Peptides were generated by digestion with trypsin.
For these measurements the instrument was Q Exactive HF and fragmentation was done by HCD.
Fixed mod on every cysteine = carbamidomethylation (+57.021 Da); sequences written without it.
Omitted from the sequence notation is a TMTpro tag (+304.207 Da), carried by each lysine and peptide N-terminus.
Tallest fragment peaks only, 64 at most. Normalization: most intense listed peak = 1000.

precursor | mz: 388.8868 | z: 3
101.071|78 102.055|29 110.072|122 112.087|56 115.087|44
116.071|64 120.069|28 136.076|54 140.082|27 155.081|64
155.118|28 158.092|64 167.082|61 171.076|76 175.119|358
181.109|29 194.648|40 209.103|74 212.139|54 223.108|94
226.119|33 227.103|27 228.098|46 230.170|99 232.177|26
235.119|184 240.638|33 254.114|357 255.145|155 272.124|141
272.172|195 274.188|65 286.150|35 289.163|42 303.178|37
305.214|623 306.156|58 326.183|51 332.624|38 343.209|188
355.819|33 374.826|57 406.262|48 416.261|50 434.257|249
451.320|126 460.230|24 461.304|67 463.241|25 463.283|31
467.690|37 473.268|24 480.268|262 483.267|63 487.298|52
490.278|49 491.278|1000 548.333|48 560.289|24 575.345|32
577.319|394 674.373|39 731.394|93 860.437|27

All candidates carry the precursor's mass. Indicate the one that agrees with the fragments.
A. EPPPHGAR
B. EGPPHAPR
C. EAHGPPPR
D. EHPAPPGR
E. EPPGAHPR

It is B, EGPPHAPR. How many b and y ions does each candidate match? 4 for A, 11 for B, 4 for C, 3 for D and 6 for E.

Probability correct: 0.99
Ion assignments: 175.12 y1+, 272.17 y2+, 343.21 y3+, 480.27 y4+, 240.64 y4++, 577.32 y5+, 289.16 y5++, 674.37 y6+, 731.39 y7+, 434.26 b1+, 491.28 b2+, 158.09 y1-NH3+, 255.15 y2-NH3+, 326.18 y3-NH3+, 463.24 y4-NH3+, 560.29 y5-NH3+, 473.27 b2-H2O+, 406.26 a1+, 463.28 a2+, 155.08 internal-GP, 181.11 internal-HA-CO, 209.10 internal-HA, 235.12 internal-PH, 306.16 internal-PHA, 102.06 immonium E, 110.07 immonium H, 112.09 immonium R-NH3, 305.21 intact tag